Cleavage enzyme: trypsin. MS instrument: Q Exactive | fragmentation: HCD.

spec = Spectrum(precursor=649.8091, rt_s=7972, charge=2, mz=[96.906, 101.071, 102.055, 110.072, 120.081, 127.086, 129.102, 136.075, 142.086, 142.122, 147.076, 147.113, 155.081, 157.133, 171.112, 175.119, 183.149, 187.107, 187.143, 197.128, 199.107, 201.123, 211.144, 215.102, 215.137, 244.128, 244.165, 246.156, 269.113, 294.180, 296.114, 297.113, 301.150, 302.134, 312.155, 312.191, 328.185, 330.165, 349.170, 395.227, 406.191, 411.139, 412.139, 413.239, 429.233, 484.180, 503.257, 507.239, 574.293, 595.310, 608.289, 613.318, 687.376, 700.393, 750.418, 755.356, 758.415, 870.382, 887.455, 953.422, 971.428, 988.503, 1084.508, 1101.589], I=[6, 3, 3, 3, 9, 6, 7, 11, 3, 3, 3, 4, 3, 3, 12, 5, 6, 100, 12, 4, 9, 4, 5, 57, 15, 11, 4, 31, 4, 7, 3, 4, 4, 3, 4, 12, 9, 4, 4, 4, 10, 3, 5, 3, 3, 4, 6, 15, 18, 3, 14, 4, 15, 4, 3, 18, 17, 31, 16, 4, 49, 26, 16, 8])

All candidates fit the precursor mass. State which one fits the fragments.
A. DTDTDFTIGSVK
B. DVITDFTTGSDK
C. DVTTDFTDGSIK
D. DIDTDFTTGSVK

Option B: DVITDFTTGSDK.

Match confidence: 99%
Ions assigned:
120.081 → imm(F)
129.102 → y1-H2O
147.113 → y1
187.107 → a2
187.143 → int. IT-CO
197.128 → int. IT-H2O
215.102 → b2
215.137 → int. IT
244.128 → y2-H2O
312.155 → int. ITD-H2O
328.185 → b3
330.165 → int. ITD
349.170 → y3
406.191 → y4
429.233 → b4
507.239 → y5
608.289 → y6
755.356 → y7
870.382 → y8
953.422 → y9-H2O
971.428 → y9
1084.508 → y10